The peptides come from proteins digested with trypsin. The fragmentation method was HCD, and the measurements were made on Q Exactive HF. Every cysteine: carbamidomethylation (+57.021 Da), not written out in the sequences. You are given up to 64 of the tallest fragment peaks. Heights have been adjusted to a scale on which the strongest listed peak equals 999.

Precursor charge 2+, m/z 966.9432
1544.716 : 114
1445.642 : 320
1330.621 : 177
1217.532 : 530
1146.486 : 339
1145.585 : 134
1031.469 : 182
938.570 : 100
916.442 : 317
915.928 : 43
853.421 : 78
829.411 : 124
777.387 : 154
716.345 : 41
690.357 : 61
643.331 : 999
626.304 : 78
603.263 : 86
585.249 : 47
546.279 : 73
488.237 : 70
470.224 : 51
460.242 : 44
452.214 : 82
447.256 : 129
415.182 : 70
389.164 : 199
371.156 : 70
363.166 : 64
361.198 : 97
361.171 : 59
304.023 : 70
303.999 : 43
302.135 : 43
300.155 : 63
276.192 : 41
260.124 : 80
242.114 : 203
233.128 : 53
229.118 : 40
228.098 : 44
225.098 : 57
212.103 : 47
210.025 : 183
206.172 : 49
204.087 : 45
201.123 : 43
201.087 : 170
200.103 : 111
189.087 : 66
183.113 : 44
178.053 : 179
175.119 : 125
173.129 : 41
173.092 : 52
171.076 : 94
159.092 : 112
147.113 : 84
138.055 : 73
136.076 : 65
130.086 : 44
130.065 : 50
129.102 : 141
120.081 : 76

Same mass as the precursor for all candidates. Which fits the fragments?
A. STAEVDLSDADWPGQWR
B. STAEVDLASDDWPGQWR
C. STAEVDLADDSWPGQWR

C

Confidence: 0.99
Fragment matches: 175.12 = y(1), 361.20 = y(2), 546.28 = y(4), 643.33 = y(5), 829.41 = y(6), 916.44 = y(7), 1031.47 = y(8), 1146.49 = y(9), 1217.53 = y(10), 1330.62 = y(11), 1445.64 = y(12), 1544.72 = y(13), 189.09 = b(2), 260.12 = b(3), 389.16 = b(4), 488.24 = b(5), 603.26 = b(6), 716.35 = b(7), 626.30 = y(5)-NH3, 171.08 = b(2)-H2O, 242.11 = b(3)-H2O, 371.16 = b(4)-H2O, 470.22 = b(5)-H2O, 585.25 = b(6)-H2O, 361.17 = a(4), 460.24 = a(5), 173.09 = int TA, 201.09 = int AE, 201.12 = int EV-CO, 229.12 = int EV, 300.16 = int AEV, 302.14 = int TAE, 415.18 = int AEVD, 159.09 = W immonium